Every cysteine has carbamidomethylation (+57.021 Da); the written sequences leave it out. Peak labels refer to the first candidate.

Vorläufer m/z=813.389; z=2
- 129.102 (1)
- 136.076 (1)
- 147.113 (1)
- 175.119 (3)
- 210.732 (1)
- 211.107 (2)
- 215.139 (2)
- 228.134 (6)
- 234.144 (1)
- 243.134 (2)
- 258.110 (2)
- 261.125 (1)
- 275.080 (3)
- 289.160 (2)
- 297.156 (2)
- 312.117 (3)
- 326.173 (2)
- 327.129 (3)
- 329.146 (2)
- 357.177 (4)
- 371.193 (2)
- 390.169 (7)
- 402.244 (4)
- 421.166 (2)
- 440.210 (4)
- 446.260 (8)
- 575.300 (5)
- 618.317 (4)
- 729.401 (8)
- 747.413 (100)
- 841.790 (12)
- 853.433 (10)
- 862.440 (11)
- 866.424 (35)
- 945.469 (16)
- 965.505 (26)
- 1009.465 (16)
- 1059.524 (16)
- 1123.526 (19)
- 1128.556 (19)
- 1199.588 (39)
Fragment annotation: 175.119 [y1]; 215.139 [a2]; 243.134 [b2]; 261.125 [int M(ox)L]; 289.160 [y2]; 326.173 [b3-CH4SO]; 390.169 [b3]; 402.244 [y3]; 729.401 [y6-H2O]; 747.413 [y6]; 862.440 [y7]; 1009.465 [y8]; 1059.524 [y9-CH4SO]; 1123.526 [y9]
Possible identities:
#1 LEM(ox)LNM(ox)DPTFLNR (0.99)
Mods: oxidation on M3 and oxidation on M6
Species: Chlamydomonas reinhardtii
Precursor neutral mass: 1624.763 Da
Likely also present: VQEAAYVYQELGEK (2+, m/z 813.91): 147.113 [y1]; 228.134 [b2]; 357.177 [b3]; 446.260 [y4]; 575.300 [y5]; 866.424 [y7]; 1128.556 [y9]; 1199.588 [y10]

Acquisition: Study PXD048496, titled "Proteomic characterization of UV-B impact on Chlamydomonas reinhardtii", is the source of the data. The analysed material came from Chlamydomonas reinhardtii. The sample: material: cells, membrane-enriched pellet; treatment: control (UV-B blocked); time: 16 h; medium: High Salt Medium. Cleaved with trypsin. The measurements were made on Q Exactive HF.